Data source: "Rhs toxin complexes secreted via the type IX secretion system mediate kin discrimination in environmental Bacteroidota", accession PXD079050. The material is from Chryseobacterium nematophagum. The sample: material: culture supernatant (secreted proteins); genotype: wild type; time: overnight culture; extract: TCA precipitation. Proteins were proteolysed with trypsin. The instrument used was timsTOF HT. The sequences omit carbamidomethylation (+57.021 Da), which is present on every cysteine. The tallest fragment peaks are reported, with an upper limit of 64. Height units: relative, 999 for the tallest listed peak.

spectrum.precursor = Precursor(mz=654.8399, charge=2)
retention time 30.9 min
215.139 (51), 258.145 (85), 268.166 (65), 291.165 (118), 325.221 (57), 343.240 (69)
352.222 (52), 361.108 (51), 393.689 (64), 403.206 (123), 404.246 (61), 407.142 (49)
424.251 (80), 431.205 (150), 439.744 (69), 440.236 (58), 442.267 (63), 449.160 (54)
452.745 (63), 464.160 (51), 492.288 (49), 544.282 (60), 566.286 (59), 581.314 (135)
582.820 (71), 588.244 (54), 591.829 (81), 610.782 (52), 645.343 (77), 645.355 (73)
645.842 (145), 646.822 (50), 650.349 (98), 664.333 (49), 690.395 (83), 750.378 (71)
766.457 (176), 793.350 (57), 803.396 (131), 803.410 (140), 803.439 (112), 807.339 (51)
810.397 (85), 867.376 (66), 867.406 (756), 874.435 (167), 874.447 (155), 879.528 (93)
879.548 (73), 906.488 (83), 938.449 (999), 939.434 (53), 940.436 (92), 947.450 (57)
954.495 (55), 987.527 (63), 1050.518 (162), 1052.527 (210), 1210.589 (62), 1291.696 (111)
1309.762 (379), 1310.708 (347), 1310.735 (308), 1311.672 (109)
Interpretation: VGTIAGCM[Oxidation]VLSGK
Match confidence: confident, 99%
Next best: none
Mods: oxidation on M8
Chemical formula: C54H97N15O18S2
Intensity explained: 39%
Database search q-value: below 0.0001
Organism: Chryseobacterium nematophagum
Observed mass: 1307.665 Da
Order not fixed by the main ion series: V1-T3, M8-V9, S11-K13
Assigned peaks: 938.449 [y9] | 867.406 [y8] | 874.447 [y9-64] | 645.842 [p-18^2+] | 803.410 [y8-64] | 291.165 [y3] | 650.349 [y6] | 258.145 [b3] | 810.397 [y7] | 424.251 [b5-18] | 987.527 [y10-64] | 442.267 [b5] | 404.246 [y4] | 793.350 [y7-17] | 464.160 [int. GCM[Oxidation]V] | 407.142 [int. CM[Oxidation]V]